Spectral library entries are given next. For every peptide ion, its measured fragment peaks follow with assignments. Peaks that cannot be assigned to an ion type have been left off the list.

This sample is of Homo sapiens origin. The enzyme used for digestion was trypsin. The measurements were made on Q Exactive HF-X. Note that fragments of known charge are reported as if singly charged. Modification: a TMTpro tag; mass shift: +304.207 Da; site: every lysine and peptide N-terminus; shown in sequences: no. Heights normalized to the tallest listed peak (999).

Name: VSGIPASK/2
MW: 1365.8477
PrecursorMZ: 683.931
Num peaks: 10
305.214 545 tag ion
376.288 470 a1
404.283 832 b1
451.320 393 y1
491.315 125 b2
538.353 168 y2
548.338 506 b3
633.426 339 a4
661.421 493 b4
706.443 999 y4
Confidence: 98%